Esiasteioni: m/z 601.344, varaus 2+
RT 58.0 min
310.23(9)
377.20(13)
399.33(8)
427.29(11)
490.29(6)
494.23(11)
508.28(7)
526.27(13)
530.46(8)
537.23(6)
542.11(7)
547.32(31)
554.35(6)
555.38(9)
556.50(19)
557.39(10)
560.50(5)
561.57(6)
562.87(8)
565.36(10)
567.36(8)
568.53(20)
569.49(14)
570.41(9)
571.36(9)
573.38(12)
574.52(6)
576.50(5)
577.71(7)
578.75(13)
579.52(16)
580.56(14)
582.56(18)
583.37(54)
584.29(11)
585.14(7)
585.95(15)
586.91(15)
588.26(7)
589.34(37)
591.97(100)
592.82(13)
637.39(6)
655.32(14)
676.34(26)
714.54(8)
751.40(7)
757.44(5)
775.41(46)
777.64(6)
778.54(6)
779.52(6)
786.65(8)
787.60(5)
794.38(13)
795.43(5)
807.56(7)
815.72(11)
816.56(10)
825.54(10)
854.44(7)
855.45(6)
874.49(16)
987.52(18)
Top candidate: LTLVVEGLSDR (prob. 99%)
Modified residues: none
Share of listed intensity explained: 40%
Bond coverage: 7 of 10
Protein match: Glycine--tRNA ligase beta subunit (glyS, Q182B8)
Residues: 53-63
Taxon: Clostridioides difficile
Neutral mass: 1200.673 Da
Residues whose order the peaks leave open: L1-T2, S9-R11
Annotated peaks: b3-H2O (310.23); y3 (377.20); a4 (399.33); b4 (427.29); y4 (490.29); b5-H2O (508.28); b5 (526.27); y5 (547.32); precursor-H2O(2+) (591.97); b6-H2O (637.39); b6 (655.32); y6 (676.34); y7-H2O (757.44); y7 (775.41); b8-H2O (807.56); b8 (825.54); y8 (874.49); y9 (987.52)

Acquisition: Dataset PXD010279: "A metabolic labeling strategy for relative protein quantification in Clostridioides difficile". In terms of species, the sample is from Clostridioides difficile 630. Sample conditions: strain: 630Δerm; material: cells; extract: cytosolic protein fraction; medium: brain heart infusion (BHI) complex medium; time: early stationary phase; internal standard: 15N-labelled cells grown on 15N-CDCM. Peptides were generated by digestion with trypsin. Recorded with CID fragmentation (instrument: LTQ Orbitrap Velos). Fragment masses are of low resolution, good to about 0.5 m/z.